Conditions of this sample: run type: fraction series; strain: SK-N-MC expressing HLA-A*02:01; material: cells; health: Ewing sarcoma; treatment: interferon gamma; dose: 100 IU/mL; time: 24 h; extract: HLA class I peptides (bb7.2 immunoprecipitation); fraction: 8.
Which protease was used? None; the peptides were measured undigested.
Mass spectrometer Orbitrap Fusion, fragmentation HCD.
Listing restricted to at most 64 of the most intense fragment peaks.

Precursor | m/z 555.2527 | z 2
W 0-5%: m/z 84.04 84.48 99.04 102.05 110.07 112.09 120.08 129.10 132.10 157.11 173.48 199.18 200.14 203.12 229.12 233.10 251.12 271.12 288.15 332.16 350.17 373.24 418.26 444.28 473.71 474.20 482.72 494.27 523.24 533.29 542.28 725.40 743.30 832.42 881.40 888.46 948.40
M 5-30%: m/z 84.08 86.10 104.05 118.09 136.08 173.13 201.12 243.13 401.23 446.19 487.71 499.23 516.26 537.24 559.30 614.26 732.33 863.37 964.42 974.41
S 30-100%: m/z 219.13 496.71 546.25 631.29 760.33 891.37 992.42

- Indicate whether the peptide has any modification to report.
  No.

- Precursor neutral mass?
  1108.491 Da. Working: subtract the proton mass 1.00728 from the m/z, then multiply by 2.

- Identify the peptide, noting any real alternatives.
  #1 RMLDDEMTV [99%]

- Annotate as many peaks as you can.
  84.04 is imm. E-H2O, 86.10 is imm. L/I, 102.05 is imm. E, 104.05 is imm. M, 112.09 is imm. R-NH3, 118.09 is y1, 201.12 is y2-H2O, 219.13 is y2, 229.12 is int. LD, 233.10 is int. MT, 271.12 is b2-NH3, 288.15 is b2, 332.16 is y3-H2O, 350.17 is y3, 373.24 is a3, 401.23 is b3, 446.19 is b7++, 487.71 is b8-H2O++, 496.71 is b8++, 499.23 is b4-NH3, 516.26 is b4, 546.25 is p-H2O++, 614.26 is b5-NH3, 631.29 is b5, 732.33 is a6, 743.30 is b6-NH3, 760.33 is b6, 863.37 is a7, 891.37 is b7, 964.42 is a8, 974.41 is b8-H2O, 992.42 is b8